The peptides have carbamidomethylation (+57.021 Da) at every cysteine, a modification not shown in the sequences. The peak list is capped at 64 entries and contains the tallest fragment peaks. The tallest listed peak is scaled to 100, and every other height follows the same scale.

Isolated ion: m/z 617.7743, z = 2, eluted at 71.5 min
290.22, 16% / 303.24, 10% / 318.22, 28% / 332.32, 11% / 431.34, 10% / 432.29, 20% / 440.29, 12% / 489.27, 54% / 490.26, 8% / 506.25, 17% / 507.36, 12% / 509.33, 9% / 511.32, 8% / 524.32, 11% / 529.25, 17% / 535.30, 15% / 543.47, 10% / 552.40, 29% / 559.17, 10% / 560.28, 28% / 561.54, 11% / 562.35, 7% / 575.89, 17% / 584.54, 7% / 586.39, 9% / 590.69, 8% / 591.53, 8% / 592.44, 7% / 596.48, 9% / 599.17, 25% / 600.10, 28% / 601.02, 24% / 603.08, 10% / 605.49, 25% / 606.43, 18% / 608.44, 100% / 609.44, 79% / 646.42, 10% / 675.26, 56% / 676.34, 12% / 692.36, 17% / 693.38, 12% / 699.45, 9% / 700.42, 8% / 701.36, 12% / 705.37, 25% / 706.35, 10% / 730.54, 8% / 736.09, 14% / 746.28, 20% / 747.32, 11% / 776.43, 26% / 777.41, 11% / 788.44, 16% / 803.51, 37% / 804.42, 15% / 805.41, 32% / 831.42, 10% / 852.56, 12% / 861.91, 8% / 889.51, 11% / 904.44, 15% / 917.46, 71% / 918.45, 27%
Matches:
#1 MWNQWGEQR 99%
Modifications: none
Formula: C54H75N17O15S
Monoisotopic mass: 1233.5349 Da
Precursor mass error: -0.7 ppm
Matched intensity: 42%
Neutral mass: 1233.534 Da
Matched peaks:
- 290.22: a2
- 303.24: y2
- 318.22: b2
- 432.29: y3 or b3
- 489.27: y4
- 490.26: y4 isotope
- 560.28: b4
- 608.44: parent-H2O 2+
- 675.26: y5
- 676.34: y5 isotope
- 746.28: b5
- 747.32: b5 isotope
- 803.51: y6
- 804.42: y6 isotope
- 917.46: y7
- 918.45: y7 isotope

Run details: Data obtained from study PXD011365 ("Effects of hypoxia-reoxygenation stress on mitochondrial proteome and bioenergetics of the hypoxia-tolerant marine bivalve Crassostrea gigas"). This one is from Magallana gigas. Experimental condition: material: gill mitochondria; extract: phosphoprotein-enriched mitochondrial proteins. Digestion enzyme: trypsin. Fragmentation type: CID. MS2 resolution: low (0.5 m/z tolerance).